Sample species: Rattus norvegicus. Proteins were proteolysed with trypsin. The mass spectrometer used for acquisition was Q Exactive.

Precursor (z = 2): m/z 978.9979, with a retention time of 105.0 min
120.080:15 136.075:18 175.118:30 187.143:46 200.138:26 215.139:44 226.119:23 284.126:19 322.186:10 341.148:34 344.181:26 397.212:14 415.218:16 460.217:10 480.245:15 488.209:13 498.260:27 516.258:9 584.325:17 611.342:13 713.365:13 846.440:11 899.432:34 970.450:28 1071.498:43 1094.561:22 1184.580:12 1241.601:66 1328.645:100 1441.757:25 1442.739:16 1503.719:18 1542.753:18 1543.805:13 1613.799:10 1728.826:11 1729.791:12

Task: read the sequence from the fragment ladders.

Precursor m/z = 978.9979, charge = 2+, neutral mass = 1955.981 Da.

Take water plus a proton (19.018) as the start and read the y series from the C-terminus:
y1 175.118: +156.100 = R
y2 322.186: +147.068 = F
y4 584.325: +262.139 = a gap that could be V + Y
y5 713.365: +129.040 = E
y 899.432: +186.067 = a gap that could be W, or A + D, or E + G
y 970.450: +71.018 = A
y 1071.498: +101.048 = T
y 1184.580: +113.082 = L/I
y 1241.601: +57.021 = G
y 1328.645: +87.044 = S
y 1613.799: +285.154 = a gap that could be E + R, or V + W
Intact peptide (MH+) less the final y ion: 343.19 = an open gap

b series | from N-terminus | start H+ (1.007):
b2 215.139: +214.132 = a gap that could be L/I + T
b3 344.181: +129.042 = E
b4 415.218: +71.037 = A
b5 516.258: +101.040 = T

Across the two ladders, b 516.258 to the complement of y 1328.645: 113.09 = L/I

These singly charged ions give only part of the sequence: {214.132}EATLSGLTA{186.067}E{262.139}FR. Each L may be isoleucine.

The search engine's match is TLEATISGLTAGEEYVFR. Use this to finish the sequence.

214.132 = TL (calculated 214.132)
186.067 = GE (calculated 186.064)
262.139 = YV (calculated 262.132)
Peptide mass: 1955.984 Da (calculated).

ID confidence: 99%
Ions assigned: 175.118: y1, 322.186: y2, 584.325: y4, 713.365: y5, 899.432: y7, 970.450: y8, 1071.498: y9, 1184.580: y10, 1241.601: y11, 1328.645: y12, 1441.757: y13, 1542.753: y14, 1613.799: y15, 215.139: b2, 344.181: b3, 415.218: b4, 516.258: b5, 397.212: b4-18, 498.260: b5-18, 611.342: b6-18, 187.143: a2, 120.080: Imm-F, 136.075: Imm-Y